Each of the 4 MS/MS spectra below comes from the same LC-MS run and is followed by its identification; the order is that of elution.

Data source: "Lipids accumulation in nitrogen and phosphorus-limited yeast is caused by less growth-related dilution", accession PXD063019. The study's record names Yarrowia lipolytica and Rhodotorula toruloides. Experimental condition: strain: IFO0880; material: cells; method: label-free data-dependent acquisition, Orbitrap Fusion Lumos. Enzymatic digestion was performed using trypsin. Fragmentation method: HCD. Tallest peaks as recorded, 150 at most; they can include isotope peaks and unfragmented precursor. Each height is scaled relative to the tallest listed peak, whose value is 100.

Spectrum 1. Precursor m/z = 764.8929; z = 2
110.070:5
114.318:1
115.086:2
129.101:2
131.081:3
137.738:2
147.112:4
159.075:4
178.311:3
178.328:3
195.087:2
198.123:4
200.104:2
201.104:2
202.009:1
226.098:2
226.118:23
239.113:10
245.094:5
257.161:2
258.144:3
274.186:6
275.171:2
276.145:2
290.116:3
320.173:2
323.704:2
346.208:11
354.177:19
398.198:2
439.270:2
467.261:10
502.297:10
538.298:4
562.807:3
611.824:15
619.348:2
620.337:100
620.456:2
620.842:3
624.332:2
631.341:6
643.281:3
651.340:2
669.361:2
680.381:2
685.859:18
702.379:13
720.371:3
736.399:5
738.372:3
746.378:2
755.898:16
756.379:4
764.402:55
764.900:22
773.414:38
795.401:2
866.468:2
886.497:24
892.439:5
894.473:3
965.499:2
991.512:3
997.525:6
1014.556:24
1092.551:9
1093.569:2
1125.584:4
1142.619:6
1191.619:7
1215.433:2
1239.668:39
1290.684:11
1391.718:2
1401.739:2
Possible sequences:
1. SAMPQQIAAEGVAQK (0.99)
Formula: C64H109N19O22S | Intensity explained: 65% | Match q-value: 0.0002
Explained peaks: 129.10 y1-H2O+, 131.08 a2+, 147.11 y1+, 159.08 b2+, 198.12 internal-PQ-CO, 200.10 internal-AQ, 226.12 internal-PQ, 257.16 y2-H2O+, 258.14 y2-NH3+, 275.17 y2+, 290.12 b3+, 346.21 y3+, 354.18 internal-PQQ, 467.26 internal-PQQI, 502.30 y5+, 562.81 y11-H2O++, 611.82 y12-NH3++, 620.34 y12++, 620.84 y12++ M+1, 631.34 y6+, 643.28 b6+, 685.86 y13++, 702.38 y7+, 756.38 b7+, 773.41 y8+, 886.50 y9+, 997.53 y10-NH3+, 1014.56 y10+, 1125.58 y11-NH3+, 1142.62 y11+, 1239.67 y12+
Looks chimeric with: HTVVTVSTVTDDVR/2 at m/z 764.90, with 239.11 b2+, 274.19 y2+, 538.30 b5+, 892.44 y8+, 1092.55 y10+, 1191.62 y11+, 1290.68 y12+

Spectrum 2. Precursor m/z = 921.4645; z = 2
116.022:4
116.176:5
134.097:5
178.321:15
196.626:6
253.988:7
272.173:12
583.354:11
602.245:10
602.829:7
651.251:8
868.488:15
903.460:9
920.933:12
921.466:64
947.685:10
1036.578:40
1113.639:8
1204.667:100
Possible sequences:
1. SSSTSSTPAPAPSTPTIPR (0.90)
Formula: C77H128N22O30 | Intensity explained: 69% | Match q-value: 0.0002
Explained peaks: 272.17 y2+, 583.35 y5+, 868.49 y8+, 921.47 precursor++, 1036.58 y10+, 1204.67 y12+

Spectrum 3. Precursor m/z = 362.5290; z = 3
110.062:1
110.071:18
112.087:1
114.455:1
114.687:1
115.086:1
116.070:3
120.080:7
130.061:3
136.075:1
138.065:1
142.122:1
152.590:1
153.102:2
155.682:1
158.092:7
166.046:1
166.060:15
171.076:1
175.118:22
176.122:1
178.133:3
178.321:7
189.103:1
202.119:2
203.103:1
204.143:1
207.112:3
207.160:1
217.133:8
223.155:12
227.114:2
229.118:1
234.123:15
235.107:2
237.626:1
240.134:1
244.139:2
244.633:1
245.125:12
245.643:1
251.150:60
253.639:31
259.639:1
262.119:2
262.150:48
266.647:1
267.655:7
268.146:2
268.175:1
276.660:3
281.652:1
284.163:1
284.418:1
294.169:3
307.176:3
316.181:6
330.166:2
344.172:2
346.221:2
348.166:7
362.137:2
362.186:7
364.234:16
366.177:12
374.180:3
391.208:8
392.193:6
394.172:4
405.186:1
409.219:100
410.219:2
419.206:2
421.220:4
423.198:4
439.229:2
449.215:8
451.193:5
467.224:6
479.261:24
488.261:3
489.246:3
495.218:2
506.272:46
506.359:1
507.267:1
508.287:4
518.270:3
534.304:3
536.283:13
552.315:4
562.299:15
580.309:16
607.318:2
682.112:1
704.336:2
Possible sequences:
1. IHLDTPFSR (0.99)
Formula: C49H76N14O14 | Intensity explained: 73% | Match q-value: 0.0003
Explained peaks: 110.07 imm H, 112.09 imm R-NH3, 120.08 imm F, 158.09 y1-NH3+, 175.12 y1+, 176.12 y1+ M+1, 207.11 internal-FS-CO, 223.16 a2+, 229.12 internal-LD, 235.11 internal-FS, 240.13 b4++, 244.14 y2-H2O+, 244.63 y4-H2O++, 245.13 y2-NH3+, 251.15 b2+, 253.64 y4++, 262.15 y2+, 281.65 b5-H2O++, 330.17 internal-LDT, 346.22 b3-H2O+, 364.23 b3+, 366.18 internal-HLD, 391.21 y3-H2O+, 392.19 y3-NH3+, 409.22 y3+, 410.22 y3+ M+1, 467.22 internal-HLDT, 479.26 b4+, 488.26 y4-H2O+, 489.25 y4-NH3+, 506.27 y4+, 552.32 a5+, 562.30 b5-H2O+, 580.31 b5+, 607.32 y5+, 704.34 y6-H2O+

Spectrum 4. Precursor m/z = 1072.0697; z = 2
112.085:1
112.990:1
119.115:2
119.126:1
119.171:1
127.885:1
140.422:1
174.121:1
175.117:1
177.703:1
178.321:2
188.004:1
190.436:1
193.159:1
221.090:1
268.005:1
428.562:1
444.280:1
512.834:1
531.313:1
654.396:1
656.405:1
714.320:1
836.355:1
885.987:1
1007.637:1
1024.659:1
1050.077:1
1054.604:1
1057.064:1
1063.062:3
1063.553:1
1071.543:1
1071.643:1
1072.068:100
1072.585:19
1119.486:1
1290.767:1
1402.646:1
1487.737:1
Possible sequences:
1. GVSETSSTSPADIVRPSLLAR (0.90)
Formula: C90H155N27O33 | Intensity explained: 76% | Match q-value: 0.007
Explained peaks: 175.12 y1+, 654.40 y12++, 656.41 y6+, 836.36 b9+, 885.99 y17++, 1007.64 y9-NH3+, 1024.66 y9+, 1063.06 precursor-H2O++, 1072.07 precursor++, 1119.49 b12+, 1290.77 y12-NH3+, 1487.74 b15+